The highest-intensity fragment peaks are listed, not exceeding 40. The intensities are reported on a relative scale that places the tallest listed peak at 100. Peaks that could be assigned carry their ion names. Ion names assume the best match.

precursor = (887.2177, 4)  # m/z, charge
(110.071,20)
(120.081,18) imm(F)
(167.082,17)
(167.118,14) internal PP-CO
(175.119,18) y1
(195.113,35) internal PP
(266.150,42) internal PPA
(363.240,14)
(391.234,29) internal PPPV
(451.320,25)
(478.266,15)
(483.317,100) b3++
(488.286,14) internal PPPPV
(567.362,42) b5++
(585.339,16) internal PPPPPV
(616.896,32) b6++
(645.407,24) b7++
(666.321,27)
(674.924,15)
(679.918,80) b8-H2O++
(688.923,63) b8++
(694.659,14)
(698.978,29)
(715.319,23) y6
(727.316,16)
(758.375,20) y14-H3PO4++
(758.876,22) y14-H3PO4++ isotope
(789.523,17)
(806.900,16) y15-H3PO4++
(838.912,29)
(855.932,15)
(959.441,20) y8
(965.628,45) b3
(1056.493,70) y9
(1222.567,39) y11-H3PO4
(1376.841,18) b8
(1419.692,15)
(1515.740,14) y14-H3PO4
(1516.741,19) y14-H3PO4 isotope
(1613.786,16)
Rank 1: [TMTpro]-K[TMTpro]LDPAVGSPPAPPPPPVPS[Phospho]PPFPC[Carbamidomethyl]PADR
Est. probability: 90%
Elemental formula: C148[13C]14H252N35[15N]4O45PS
Precursor error: -0.6 ppm
Matched intensity: 75%
Bond coverage: 9 of 27
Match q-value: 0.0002
Measured neutral mass: 3544.842 Da
Stretches of unproven order: K1-D3, P4-A5, P9-S19, P21-F22, P23-D27

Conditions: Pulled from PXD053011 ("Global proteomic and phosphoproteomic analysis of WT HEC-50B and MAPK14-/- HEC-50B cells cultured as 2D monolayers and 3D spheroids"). The origin of the sample is Homo sapiens. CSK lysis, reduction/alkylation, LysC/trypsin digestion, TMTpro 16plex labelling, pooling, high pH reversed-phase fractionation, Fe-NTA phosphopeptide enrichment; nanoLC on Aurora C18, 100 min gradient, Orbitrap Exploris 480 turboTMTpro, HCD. Recorded for this sample: strain: HEC-50B; material: cells; time: 12 days culture; extract: phosphopeptides (Fe-NTA enrichment); mixed conditions: wild type and MAPK14 knockout, 2D monolayer and 3D spheroid; fraction: 1. Digested with trypsin. The peptide ions were fragmented by HCD; the mass spectrometer was Orbitrap Exploris 480.